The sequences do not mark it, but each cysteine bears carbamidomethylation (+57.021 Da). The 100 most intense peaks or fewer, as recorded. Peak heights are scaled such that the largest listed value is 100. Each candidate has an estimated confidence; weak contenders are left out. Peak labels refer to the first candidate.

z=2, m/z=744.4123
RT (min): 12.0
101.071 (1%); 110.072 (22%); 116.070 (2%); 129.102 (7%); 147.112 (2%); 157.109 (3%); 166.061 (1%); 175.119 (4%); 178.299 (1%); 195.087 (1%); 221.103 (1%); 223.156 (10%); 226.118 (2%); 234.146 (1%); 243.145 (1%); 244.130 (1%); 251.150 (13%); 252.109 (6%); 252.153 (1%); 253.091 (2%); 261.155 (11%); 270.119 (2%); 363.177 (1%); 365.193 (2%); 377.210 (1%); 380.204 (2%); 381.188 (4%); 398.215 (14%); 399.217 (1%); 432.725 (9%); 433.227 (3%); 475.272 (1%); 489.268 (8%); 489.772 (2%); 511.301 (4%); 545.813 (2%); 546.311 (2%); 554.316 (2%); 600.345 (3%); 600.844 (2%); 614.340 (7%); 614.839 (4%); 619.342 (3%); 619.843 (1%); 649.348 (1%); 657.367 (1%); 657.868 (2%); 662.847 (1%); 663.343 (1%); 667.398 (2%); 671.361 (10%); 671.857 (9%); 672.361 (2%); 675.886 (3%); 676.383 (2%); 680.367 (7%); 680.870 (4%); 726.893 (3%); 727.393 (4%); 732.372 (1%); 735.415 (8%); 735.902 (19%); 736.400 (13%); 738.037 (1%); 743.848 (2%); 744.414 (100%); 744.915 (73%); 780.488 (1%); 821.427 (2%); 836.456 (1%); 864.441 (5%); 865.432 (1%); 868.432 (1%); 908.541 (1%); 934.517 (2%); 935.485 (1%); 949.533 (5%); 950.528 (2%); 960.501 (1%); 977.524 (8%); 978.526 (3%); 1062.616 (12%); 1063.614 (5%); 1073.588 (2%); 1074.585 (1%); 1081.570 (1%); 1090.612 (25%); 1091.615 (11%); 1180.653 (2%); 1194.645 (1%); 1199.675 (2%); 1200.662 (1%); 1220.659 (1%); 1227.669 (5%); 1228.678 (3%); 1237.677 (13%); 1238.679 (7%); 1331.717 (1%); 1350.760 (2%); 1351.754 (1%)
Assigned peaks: 147.112 y1, 261.155 y2, 398.215 y3, 511.301 y4, 1081.570 y10, 1194.645 y11, 1331.717 y12, 864.441 b8, 432.725 b8++, 977.524 b9, 489.268 b9++, 1090.612 b10, 545.813 b10++, 1227.669 b11, 614.340 b11++, 671.361 b12++, 129.102 y1-H2O, 243.145 y2-H2O, 244.130 y2-NH3, 380.204 y3-H2O, 381.188 y3-NH3, 949.533 y8-H2O, 960.501 b9-NH3, 1073.588 b10-NH3, 662.847 b12-NH3++, 1062.616 a10, 1199.675 a11, 735.415 parent-H2O++, 735.902 parent-NH3++, 744.414 parent++, 223.156 internal HL-CO, 251.150 internal HL, 252.109 internal HN, 365.193 internal LHN, 101.071 immonium Q, 110.072 immonium H, 252.153 internal HL M+1, 399.217 y3 M+1, 433.227 b8++ M+1, 489.772 b9++ M+1, 546.311 b10++ M+1, 614.839 b11++ M+1, 663.343 b12-NH3++ M+1, 671.857 b12++ M+1, 672.361 b12++ M+2, 736.400 parent-NH3++ M+1, 744.915 parent++ M+1, 950.528 y8-H2O M+1, 978.526 b9 M+1, 1063.614 a10 M+1, 1074.585 b10-NH3 M+1, 1091.615 b10 M+1, 1228.678 b11 M+1
Peptide: RHLGGSQQLLHNK - 99%
Formula: C63H106N24O18; Calculated mass: 1486.8117 Da; Explained intensity: 81%; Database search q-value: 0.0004; Species: Homo sapiens; Neutral mass: 1486.810 Da

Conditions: Sample species: Homo sapiens. Sample details: material: sperm; extract: acid-extracted protamines, gel bands of protamine 1 and 2. Proteolysis was carried out with trypsin. Mass spectrometer: Orbitrap Fusion Lumos.